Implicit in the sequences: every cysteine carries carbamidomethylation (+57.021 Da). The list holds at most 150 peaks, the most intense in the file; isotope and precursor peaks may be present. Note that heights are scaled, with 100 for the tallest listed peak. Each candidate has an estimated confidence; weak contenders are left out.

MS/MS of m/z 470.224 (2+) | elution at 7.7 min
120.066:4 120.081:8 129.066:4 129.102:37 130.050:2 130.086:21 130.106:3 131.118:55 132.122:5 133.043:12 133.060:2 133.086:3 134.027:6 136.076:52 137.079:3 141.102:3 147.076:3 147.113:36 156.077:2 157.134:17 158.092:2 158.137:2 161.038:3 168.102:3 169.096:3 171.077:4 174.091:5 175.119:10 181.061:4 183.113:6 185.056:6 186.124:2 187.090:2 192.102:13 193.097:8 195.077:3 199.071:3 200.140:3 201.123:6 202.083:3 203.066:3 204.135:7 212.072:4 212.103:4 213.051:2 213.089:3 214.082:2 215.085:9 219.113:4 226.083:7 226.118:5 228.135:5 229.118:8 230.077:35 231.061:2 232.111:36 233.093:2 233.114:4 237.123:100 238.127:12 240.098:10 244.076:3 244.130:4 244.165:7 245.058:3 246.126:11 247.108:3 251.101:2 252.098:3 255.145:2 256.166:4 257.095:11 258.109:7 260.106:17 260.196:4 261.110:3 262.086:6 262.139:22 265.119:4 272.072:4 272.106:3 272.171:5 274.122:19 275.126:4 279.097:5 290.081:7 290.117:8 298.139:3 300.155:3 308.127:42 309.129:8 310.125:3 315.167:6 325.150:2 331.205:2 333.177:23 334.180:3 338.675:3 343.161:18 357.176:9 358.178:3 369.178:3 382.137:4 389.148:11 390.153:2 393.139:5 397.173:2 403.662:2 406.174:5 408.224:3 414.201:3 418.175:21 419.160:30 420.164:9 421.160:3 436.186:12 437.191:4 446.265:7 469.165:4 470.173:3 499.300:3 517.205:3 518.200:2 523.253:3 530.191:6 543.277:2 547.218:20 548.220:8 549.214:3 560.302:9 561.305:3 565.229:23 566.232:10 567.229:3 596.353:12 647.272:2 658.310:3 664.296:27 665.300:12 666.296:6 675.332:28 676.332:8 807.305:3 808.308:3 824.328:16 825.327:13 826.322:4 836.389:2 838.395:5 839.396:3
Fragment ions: 147.113 y1 +K, 262.139 y2 +D, 333.177 y3 +A, 446.265 y4 +L, 560.302 y5 +N, 675.332 y6 +D, 838.395 y7 +Y, 265.119 b2 +TY, 129.102 y1-18, 130.086 y1-17, 244.130 y2-18, 315.167 y3-18, 543.277 y5-17, 658.310 y6-17, 247.108 b2-18, 237.123 a2, 300.155 LAD internal, 343.161 DNL internal, 393.139 YDN internal, 414.201 DNLA internal, 136.076 imm Y, 130.106 y1-18 iso1, 137.079 imm Y iso1, 238.127 a2 iso1, 334.180 y3 iso1, 561.305 y5 iso1, 676.332 y6 iso1, 839.396 y7 iso1
Best match: TYDNLADK
Confidence: 99%
Mods: none; Theoretical neutral mass: 938.4345 Da; Share of listed intensity explained: 32%; Observed mass: 938.433 Da; Order taken from the database: none

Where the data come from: Digestion was done with trypsin. Tandem mass spectra were obtained on Q Exactive HF by means of HCD fragmentation.